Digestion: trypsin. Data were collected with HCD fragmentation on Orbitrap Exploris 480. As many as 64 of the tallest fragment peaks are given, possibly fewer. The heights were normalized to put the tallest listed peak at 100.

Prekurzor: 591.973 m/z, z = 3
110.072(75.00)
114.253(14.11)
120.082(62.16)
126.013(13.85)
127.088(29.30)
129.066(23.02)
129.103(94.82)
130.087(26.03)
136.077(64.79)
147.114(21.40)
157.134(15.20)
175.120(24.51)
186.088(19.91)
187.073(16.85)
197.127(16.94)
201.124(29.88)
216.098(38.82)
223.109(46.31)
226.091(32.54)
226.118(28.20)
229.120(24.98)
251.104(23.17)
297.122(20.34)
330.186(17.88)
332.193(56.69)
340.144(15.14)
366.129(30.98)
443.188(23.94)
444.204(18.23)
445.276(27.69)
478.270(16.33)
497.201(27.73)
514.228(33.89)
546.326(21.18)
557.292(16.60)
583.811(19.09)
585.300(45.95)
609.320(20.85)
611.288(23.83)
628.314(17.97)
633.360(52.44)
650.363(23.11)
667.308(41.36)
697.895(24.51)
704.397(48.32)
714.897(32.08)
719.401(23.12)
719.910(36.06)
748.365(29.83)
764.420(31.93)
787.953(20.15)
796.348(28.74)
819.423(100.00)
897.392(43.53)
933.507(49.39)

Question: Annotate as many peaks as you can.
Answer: y1 +K (147.114) | y3 +GQ (332.193) | y4 +L (445.276) | y5 +T (546.326) | y6 +S (633.360) | y7 +A (704.397) | y8 +D (819.423) | b2 +AG (129.066) | b5 +ANE (443.188) | b6 +A (514.228) | y1-H2O (129.103) | y1-NH3 (130.087) | b4-NH3 (297.122) | b6-NH3 (497.201)

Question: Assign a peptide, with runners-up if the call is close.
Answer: AGANEALSQIDASTLGQK (prob. 0.99)

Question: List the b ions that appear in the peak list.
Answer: b2, b5 and b6.

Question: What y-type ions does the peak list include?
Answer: y1, y3, y4, y5, y6, y7 and y8.

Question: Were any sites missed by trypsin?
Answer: The peptide contains none.